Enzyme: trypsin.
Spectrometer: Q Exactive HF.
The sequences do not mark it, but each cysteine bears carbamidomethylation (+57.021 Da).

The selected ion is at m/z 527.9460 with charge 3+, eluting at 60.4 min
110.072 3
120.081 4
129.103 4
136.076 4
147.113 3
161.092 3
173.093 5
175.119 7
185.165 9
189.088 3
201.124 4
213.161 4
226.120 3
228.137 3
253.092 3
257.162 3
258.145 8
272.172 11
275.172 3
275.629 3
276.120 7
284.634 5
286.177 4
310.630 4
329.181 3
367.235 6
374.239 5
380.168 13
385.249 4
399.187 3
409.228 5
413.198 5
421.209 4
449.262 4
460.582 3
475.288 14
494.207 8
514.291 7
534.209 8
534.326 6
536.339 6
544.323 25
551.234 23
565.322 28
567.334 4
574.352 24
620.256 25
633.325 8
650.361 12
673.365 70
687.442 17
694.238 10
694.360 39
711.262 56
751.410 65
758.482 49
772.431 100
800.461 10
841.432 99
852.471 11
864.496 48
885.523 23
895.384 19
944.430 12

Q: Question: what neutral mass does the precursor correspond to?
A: Mass (neutral) 1580.816 Da, computed as (m/z − 1.00728) × 3.

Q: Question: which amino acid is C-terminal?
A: That is lysine (K).

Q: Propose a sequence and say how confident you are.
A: HGANNGCIALVTVQK
Match confidence: 0.99

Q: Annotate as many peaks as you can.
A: immonium H at 110.072 | y1-18 at 129.103 | y1 at 147.113 | y2-18 at 257.162 | y2-17 at 258.145 | y2 at 275.172 | b6^2+ at 276.120 | internal TVQ at 329.181 | y3 at 374.239 | b4 at 380.168 | y4 at 475.288 | b5 at 494.207 | b6-17 at 534.209 | b6 at 551.234 | y5 at 574.352 | y6 at 687.442 | b7-17 at 694.238 | b7 at 711.262 | y7 at 758.482 | b9 at 895.384

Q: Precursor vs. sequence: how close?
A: Error in ppm: +4.3 (calculated m/z 527.9437).